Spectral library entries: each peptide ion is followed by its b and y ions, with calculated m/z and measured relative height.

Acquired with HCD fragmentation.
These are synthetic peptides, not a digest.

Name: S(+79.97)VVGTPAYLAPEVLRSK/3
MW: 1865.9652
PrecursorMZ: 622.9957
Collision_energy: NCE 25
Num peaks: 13
267.074 5 b2
366.142 7 b3
414.751 9 y7++
450.269 2 y8++
588.343 1 y10++
672.388 54 y12++
722.912 14 y13++
751.422 100 y14++
800.956 67 y15++
828.494 13 y7
850.491 1 y16++
899.531 5 y8
1012.615 2 y9

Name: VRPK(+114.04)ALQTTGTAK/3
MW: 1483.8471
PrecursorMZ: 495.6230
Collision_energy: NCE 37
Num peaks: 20
147.113 31 y1
218.150 34 y2
256.177 48 b2
298.187 3 b4++
319.198 15 y3
333.706 9 b5++
353.230 3 b3
376.219 11 y4
390.248 7 b6++
477.267 53 y5
578.314 100 y6
595.367 22 b4
615.346 2 y11++
666.405 63 b5
693.397 3 y12++
706.373 39 y7
779.489 29 b6
819.457 13 y8
890.494 6 y9
907.547 8 b7

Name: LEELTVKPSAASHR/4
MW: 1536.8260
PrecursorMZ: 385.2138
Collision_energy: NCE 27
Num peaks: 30
156.593 4 y2++
175.119 17 y1
200.109 9 y3++
235.627 10 y4++
242.461 3 y7+++
243.134 24 b2
271.146 4 y5++
285.159 1 y8+++
312.178 13 y2
314.662 2 y6++
318.182 2 y9+++
351.865 12 y10+++
363.188 43 y7++
372.177 9 b3
389.560 11 y11+++
399.210 46 y3
427.236 68 y8++
432.574 1 y12+++
470.247 32 y4
476.770 18 y9++
485.261 19 b4
527.294 64 y10++
541.284 17 y5
583.836 42 y11++
586.308 2 b5
628.316 22 y6
648.357 5 y12++
725.369 100 y7
853.464 8 y8
952.532 1 y9

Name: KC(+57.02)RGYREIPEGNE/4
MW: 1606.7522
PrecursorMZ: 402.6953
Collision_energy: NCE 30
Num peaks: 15
148.060 34 y1
262.103 2 y2
317.492 6 b7+++
355.187 34 b8+++
387.538 46 b9+++
411.214 2 b6++
430.552 39 b10+++
449.559 58 b11+++
475.735 27 b7++
487.574 26 b12+++
532.277 100 b8++
645.325 41 b10++
658.304 5 y6
665.319 13 b5
673.835 81 b11++

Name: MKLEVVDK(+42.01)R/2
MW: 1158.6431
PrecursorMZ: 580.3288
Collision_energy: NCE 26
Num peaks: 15
175.119 3 y1
260.143 34 b2
345.224 35 y2
373.227 19 b3
460.251 10 y3
502.269 9 b4
514.809 24 y8++
559.320 23 y4
601.338 9 b5
658.388 30 y5
700.406 3 b6
787.431 48 y6
815.433 17 b7
900.515 100 y7
1028.610 5 y8

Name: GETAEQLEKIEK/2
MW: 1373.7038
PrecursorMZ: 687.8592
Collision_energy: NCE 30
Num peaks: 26
147.113 39 y1
187.071 48 b2
276.155 37 y2
288.119 44 b3
359.156 12 b4
389.239 25 y3
444.263 3 y7++
488.199 15 b5
493.743 2 b9++
508.785 11 y8++
517.334 31 y4
544.303 35 y9++
594.827 100 y10++
616.257 10 b6
646.377 37 y5
659.348 13 y11++
729.341 12 b7
759.461 42 y6
858.384 13 b8
887.520 47 y7
986.479 9 b9
1016.562 77 y8
1087.599 41 y9
1099.563 28 b10
1188.647 28 y10
1228.606 24 b11

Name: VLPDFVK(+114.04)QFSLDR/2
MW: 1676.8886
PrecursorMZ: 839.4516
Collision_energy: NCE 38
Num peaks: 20
175.119 38 y1
213.160 9 b2
290.146 9 y2
403.230 8 y3
490.262 32 y4
504.267 7 y7++
553.801 5 y8++
572.308 2 b5
627.336 5 y9++
637.330 44 y5
638.340 7 b10++
684.849 2 y10++
733.375 27 y11++
765.389 69 y6
789.917 2 y12++
1007.527 100 y7
1106.595 41 y8
1253.664 37 y9
1368.691 28 y10
1465.743 47 y11

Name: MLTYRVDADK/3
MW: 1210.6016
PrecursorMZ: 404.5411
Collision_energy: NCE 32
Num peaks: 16
147.113 99 y1
245.132 13 b2
262.140 40 y2
333.177 52 y3
346.180 1 b3
352.190 3 y6++
433.722 17 y7++
448.204 9 y4
475.742 6 b8++
484.246 100 y8++
540.788 48 y9++
547.272 7 y5
703.373 8 y6
866.437 15 y7
950.476 4 b8
967.484 14 y8

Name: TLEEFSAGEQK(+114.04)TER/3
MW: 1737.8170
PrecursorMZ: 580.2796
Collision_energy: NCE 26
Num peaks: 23
175.119 8 y1
215.139 44 b2
304.162 5 y2
324.177 2 y4++
344.182 6 b3
388.206 4 y5++
405.209 14 y3
473.224 3 b4
481.239 12 y7++
516.757 14 y8++
560.273 24 y9++
620.293 2 b5
633.807 36 y10++
647.347 15 y4
698.329 28 y11++
762.850 100 y12++
775.406 14 y5
819.392 7 y13++
904.448 7 y6
961.470 36 y7
1032.507 17 y8
1119.539 14 y9
1266.607 4 y10

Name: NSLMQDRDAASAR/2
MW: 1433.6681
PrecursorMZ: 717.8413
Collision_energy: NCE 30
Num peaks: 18
175.119 53 y1
202.082 21 b2
315.166 34 b3
333.188 4 y3
373.699 82 y7++
446.207 4 b4
475.262 100 y5
590.289 13 y6
617.304 5 y11++
660.820 11 y12++
746.390 14 y7
845.393 9 b7
960.420 80 b8
1031.458 4 b9
1102.495 10 b10
1189.527 11 b11
1233.600 4 y11
1260.564 31 b12

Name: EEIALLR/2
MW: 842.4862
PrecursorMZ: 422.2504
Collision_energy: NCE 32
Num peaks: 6
175.119 46 y1
259.092 14 b2
288.203 30 y2
401.287 39 y3
472.324 100 y4
585.408 45 y5

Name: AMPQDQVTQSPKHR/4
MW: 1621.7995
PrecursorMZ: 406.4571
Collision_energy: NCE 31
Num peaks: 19
175.119 43 y1
203.085 24 b2
269.166 17 y4++
312.178 23 y2
312.682 14 y5++
376.712 7 y6++
427.236 100 y7++
440.273 8 y3
474.248 38 y12+++
476.770 43 y8++
537.326 74 y4
540.799 4 y9++
598.313 23 y10++
624.358 70 y5
662.342 14 y11++
671.282 7 b6
752.416 21 y6
853.464 30 y7
952.532 8 y8

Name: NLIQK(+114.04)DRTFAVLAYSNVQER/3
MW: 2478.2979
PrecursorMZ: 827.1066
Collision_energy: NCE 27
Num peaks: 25
175.119 5 y1
228.134 40 b2
304.162 5 y2
341.218 36 b3
432.220 8 y3
531.289 5 y4
540.278 8 y9++
645.331 17 y5
651.352 22 b10++
700.886 33 b11++
732.363 43 y6
757.428 24 b12++
792.946 18 b13++
826.442 75 b6
884.952 7 y15++
895.427 98 y7
966.464 100 y8
1006.021 20 y16++
1070.051 59 y17++
1079.548 55 y9
1126.593 59 y18++
1178.616 17 y10
1249.654 14 y11
1301.696 6 b10
1400.765 6 b11